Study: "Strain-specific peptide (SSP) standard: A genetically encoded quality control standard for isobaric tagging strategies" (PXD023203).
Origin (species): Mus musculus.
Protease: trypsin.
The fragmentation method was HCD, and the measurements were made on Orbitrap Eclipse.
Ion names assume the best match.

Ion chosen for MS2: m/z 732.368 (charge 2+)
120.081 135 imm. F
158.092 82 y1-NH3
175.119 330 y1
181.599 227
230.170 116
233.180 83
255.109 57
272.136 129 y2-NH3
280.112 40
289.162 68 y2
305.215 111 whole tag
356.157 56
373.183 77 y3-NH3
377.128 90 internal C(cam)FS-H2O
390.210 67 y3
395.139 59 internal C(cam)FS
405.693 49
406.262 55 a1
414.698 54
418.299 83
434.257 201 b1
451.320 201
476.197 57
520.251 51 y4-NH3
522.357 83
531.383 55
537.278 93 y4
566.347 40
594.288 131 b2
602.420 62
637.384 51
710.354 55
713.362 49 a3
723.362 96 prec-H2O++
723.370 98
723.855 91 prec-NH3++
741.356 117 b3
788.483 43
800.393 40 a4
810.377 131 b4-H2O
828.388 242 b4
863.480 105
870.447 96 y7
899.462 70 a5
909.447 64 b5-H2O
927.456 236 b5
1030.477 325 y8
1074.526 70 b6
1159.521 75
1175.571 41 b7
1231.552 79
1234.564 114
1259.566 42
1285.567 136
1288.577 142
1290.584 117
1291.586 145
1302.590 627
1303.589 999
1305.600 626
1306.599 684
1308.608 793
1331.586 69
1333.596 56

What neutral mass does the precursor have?
That works out to 1462.721 Da: (m/z − 1.00728) × 2.

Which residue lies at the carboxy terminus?
Arginine (R).

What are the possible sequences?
{"(tmtpro)-EC(cam)FSVFTNR": 0.99}

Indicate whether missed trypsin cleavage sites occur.
Zero missed sites.

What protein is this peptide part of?
Cytochrome P450 3A11 (Cyp3a11, Q64459), residues 97 to 105; the same sequence is also encoded elsewhere (other genes: 2).

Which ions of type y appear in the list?
y1, y2, y3, y4, y7 and y8.

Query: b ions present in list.
b1, b2, b3, b4, b5, b6 and b7.